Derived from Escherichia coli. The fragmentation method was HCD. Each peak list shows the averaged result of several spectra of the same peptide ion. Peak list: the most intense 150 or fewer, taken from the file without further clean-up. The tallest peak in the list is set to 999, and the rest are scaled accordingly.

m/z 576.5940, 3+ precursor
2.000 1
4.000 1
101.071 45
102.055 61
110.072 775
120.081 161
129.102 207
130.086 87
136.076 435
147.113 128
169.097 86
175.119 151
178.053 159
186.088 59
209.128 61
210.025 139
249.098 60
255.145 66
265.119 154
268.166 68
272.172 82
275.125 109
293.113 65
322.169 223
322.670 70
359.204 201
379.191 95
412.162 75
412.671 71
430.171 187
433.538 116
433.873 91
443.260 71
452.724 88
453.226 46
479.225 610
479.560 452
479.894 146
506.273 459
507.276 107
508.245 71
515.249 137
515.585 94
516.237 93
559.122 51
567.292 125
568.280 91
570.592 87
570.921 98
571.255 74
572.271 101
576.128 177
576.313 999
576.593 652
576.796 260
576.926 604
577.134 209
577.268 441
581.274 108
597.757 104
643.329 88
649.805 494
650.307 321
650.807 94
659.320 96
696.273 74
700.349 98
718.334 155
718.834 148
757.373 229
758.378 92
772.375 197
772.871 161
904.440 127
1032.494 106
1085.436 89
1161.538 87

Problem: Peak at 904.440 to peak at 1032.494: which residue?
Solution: Observed difference: 128.054. Matching residue: glutamine (Q). Residue mass: 128.059.

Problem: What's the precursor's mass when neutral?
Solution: 1726.760 Da, from (m/z − 1.00728) × 3.

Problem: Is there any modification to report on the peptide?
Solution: Negative.

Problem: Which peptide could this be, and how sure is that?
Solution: YEHHEQFGGHFSPR, 99%

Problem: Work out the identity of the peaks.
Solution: y1 (175.119) | y2 (272.172) | y3 (359.204) | y4 (506.273) | y5 (643.329) | y5++ (322.169) | y6 (700.349) | y7 (757.373) | y7++ (379.191) | y8 (904.440) | y8++ (452.724) | y9 (1032.494) | y10 (1161.538) | y10++ (581.274) | y11++ (649.805) | y11+++ (433.538) | y12++ (718.334) | y12+++ (479.225) | b2 (293.113) | b3 (430.171) | b5 (696.273) | b6++ (412.671) | b9 (1085.436) | y2-NH3 (255.145) | y9-NH3++ (508.245) | y10-H2O++ (572.271) | b3-H2O (412.162) | a2 (265.119) | prec-H2O+++ (570.592) | prec+++ (576.593) | internal HH (275.125) | imm(Q) (101.071) | imm(E) (102.055) | imm(H) (110.072) | imm(F) (120.081) | imm(Y) (136.076) | y5++ M+1 (322.670) | y11+++ M+1 (433.873) | y8++ M+1 (453.226) | y12+++ M+1 (479.560) | y12+++ M+2 (479.894) | y4 M+1 (507.276) | prec-H2O+++ M+1 (570.921) | prec-H2O+++ M+2 (571.255) | prec+++ M+1 (576.926) | prec+++ M+2 (577.268) | y11++ M+1 (650.307) | y11++ M+2 (650.807) | y12++ M+1 (718.834) | y7 M+1 (758.378)